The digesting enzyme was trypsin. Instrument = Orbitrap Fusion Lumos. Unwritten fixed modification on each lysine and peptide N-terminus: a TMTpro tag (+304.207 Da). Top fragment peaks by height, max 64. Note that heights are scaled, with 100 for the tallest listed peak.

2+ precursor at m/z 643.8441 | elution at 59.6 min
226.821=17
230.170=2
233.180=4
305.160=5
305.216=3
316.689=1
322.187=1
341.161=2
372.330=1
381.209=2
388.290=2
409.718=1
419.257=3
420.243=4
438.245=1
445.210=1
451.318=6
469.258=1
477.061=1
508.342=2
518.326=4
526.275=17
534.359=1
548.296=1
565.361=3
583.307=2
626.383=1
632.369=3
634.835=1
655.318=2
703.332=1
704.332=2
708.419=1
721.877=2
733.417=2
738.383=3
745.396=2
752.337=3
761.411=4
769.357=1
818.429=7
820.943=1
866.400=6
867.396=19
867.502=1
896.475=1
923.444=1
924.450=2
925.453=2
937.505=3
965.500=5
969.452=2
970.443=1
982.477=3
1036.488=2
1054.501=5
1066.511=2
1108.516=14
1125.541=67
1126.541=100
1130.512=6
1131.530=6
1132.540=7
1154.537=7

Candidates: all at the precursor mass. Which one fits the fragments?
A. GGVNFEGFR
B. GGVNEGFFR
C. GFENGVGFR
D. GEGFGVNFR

B - GGVNEGFFR. The number of matched b and y ions is 8 for A, 12 for B, 3 for C and 4 for D.

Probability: 99%
Assigned peaks: {"y2-NH3": 305.160, "intact tag": 305.216, "y2": 322.187, "b2": 419.257, "y3": 469.258, "b3": 518.326, "y4": 526.275, "b4": 632.369, "precursor-H2O^2+": 634.835, "y5": 655.318, "a5": 733.417, "y6-NH3": 752.337, "b5": 761.411, "y6": 769.357, "b6": 818.429, "y8": 925.453, "a7": 937.505, "b7": 965.500}